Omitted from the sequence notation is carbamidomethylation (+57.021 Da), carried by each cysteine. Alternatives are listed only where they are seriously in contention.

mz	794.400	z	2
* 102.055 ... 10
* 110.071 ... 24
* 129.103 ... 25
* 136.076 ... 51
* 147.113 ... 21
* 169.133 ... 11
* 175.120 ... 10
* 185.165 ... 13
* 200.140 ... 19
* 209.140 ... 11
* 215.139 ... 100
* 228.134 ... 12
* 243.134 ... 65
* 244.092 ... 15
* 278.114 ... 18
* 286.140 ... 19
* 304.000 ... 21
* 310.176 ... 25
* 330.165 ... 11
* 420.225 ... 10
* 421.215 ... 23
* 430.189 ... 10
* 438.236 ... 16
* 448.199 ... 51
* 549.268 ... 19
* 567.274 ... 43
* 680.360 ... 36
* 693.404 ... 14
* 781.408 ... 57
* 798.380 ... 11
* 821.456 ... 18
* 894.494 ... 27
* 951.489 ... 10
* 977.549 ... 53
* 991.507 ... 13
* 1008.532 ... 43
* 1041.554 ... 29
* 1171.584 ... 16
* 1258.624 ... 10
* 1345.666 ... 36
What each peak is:
  215.14 a2
  243.13 b2
  781.41 y6
  136.08 immonium Y
  1008.53 y8
  567.27 y4
  1345.67 y11
  680.36 y5
  894.49 y7
  129.10 y1-H2O
  310.18 y2
  421.22 y3-NH3
  147.11 y1
  200.14 int NL-CO
  549.27 y4-H2O
  278.11 int YN
  1171.58 y9
  438.24 y3
  991.51 y8-NH3
  228.13 int NL
  330.17 b3
  102.06 immonium E
  420.23 y3-H2O
  1258.62 y10
Best candidate: LESSYNLTLEQYK (confidence 99%)
Mods: none; Calculated monoisotopic mass: 1586.7828 Da; Matched intensity: 69%; Bond coverage: 11 of 12; Protein match: RmuC domain protein (HCBAA847_1154, A0AAI8MMS1); Species: Helicobacter cinaedi; Precursor neutral mass: 1586.785 Da

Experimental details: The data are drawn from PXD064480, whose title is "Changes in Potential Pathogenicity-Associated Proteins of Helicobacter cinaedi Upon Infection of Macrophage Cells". Species: Helicobacter cinaedi CCUG 18818 = ATCC BAA-847. Sample conditions: strain: ATCC BAA-847. Proteins were subjected to digestion with trypsin. MS instrument: Q Exactive HF.